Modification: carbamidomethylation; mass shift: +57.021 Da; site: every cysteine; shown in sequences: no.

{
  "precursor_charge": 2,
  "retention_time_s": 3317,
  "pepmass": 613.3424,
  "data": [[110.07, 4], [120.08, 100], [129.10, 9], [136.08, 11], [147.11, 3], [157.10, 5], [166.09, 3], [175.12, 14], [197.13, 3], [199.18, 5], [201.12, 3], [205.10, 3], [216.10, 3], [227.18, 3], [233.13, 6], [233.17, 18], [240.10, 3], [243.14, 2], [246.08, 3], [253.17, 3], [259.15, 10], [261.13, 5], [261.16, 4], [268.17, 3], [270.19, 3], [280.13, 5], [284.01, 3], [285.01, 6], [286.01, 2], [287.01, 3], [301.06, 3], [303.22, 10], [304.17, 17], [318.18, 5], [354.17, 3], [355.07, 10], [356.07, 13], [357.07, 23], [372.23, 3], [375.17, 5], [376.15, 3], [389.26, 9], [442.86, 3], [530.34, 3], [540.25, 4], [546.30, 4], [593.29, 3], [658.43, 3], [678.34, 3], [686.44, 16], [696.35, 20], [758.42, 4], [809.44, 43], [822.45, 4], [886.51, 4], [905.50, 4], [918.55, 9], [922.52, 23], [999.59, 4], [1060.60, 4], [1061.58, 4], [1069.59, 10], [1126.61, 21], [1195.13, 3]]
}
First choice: VGFLLRPYNF, near certain, 99%
Modified residues: none
Chemical formula: C61H88N14O13
Precursor mass error: +3.8 ppm
Share of listed intensity explained: 65%
Taxon: Homo sapiens
Measured neutral mass: 1224.670 Da
Order taken from the database: P7-Y8
Fragment assignments: 166.09: y1; 280.13: y2; 540.25: y4; 696.35: y5; 809.44: y6; 922.52: y7; 1069.59: y8; 1126.61: y9; 157.10: b2; 304.17: b3; 530.34: b5; 686.44: b6; 1060.60: b9; 905.50: y7-NH3; 129.10: a2; 199.18: int. LL-CO; 205.10: int. GF; 227.18: int. LL; 233.13: int. PY-CO; 233.17: int. FL-CO; 261.13: int. PY; 261.16: int. FL; 270.19: int. LR; 318.18: int. GFL; 375.17: int. PYN; 120.08: immonium F; 136.08: immonium Y

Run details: The material is from Homo sapiens. Peptide fragmentation: HCD.